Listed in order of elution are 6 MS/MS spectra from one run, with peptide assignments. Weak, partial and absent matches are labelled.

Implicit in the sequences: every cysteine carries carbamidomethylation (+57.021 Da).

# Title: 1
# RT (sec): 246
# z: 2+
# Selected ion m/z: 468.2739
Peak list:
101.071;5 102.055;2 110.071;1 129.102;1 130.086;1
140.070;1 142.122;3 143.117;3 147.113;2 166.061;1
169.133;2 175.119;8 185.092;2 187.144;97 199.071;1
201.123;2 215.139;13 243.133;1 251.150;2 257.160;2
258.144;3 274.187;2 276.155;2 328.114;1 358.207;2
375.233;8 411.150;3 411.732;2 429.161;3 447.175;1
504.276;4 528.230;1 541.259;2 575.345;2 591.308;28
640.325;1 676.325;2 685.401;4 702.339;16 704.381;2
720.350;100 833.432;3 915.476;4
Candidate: no peptide assigned
Measured neutral mass: 934.533 Da

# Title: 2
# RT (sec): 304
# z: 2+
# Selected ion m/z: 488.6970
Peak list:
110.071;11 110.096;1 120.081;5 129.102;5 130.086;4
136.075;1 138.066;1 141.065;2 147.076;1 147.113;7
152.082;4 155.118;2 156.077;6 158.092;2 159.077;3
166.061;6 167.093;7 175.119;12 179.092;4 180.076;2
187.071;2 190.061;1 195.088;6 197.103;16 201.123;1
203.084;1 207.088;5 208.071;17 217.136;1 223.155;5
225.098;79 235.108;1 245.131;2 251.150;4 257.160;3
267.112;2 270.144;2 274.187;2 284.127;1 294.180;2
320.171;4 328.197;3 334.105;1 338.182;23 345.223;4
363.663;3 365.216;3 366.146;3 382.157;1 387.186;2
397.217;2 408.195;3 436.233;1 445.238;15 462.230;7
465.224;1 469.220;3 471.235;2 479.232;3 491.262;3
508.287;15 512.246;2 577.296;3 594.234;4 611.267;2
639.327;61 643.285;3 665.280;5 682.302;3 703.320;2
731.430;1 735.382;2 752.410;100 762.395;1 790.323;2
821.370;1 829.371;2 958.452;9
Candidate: unidentified
Measured neutral mass: 975.379 Da

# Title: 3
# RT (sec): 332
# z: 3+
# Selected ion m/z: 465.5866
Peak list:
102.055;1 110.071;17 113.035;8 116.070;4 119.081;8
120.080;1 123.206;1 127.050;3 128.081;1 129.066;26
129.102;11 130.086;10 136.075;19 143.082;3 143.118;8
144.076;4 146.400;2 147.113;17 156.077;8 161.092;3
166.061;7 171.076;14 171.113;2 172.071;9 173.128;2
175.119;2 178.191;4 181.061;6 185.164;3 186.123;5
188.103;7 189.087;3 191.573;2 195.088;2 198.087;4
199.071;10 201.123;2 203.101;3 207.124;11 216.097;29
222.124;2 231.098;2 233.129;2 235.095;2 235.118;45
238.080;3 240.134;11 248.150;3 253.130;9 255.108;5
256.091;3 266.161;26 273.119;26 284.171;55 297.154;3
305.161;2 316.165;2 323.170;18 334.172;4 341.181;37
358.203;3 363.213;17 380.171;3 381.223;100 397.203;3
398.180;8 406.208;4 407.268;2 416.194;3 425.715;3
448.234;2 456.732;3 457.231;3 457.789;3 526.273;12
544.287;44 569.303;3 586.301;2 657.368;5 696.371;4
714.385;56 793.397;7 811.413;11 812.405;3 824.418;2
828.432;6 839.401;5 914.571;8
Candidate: unidentified
Measured neutral mass: 1393.738 Da

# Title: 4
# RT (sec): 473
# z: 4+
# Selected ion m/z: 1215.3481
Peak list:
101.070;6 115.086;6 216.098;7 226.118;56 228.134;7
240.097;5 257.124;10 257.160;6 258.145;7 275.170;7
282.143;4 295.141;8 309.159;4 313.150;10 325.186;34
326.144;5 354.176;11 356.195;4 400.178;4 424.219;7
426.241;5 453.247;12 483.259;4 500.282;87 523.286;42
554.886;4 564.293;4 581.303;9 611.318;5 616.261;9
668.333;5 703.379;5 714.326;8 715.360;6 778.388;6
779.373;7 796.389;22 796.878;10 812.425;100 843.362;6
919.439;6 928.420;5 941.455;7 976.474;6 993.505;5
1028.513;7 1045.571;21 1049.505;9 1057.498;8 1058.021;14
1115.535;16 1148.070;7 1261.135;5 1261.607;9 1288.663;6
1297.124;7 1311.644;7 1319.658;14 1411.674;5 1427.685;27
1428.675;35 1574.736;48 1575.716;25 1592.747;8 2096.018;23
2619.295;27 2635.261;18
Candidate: unassigned
Measured neutral mass: 4857.363 Da

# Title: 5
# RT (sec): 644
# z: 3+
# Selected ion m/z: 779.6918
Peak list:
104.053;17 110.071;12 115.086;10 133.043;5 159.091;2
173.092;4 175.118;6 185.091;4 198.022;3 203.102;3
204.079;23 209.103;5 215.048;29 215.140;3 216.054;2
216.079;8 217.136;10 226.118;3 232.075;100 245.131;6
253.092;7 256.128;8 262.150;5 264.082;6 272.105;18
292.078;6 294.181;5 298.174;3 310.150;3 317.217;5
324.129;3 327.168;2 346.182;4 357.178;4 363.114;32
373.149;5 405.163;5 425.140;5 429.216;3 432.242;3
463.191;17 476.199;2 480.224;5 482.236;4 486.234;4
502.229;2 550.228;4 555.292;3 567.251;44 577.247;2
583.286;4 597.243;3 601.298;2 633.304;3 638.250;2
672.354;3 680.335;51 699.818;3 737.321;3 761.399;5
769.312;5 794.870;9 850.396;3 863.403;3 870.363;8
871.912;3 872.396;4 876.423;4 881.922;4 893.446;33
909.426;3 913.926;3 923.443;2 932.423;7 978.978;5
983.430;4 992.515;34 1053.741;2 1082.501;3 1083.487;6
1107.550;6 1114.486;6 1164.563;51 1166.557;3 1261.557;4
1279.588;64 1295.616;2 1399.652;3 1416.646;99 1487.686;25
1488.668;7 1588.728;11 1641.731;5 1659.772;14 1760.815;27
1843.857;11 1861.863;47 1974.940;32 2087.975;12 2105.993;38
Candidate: none found
Measured neutral mass: 2336.054 Da

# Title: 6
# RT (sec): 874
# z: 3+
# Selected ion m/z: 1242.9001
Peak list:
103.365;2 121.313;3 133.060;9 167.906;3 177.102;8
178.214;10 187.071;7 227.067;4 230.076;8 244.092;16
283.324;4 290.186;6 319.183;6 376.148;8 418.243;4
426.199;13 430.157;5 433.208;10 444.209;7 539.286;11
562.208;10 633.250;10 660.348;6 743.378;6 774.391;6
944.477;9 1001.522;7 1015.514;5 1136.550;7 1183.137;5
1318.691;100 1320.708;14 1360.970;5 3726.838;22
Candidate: unknown
Measured neutral mass: 3725.678 Da

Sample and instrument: The sample was digested using trypsin. Instrument used: Orbitrap Fusion Lumos.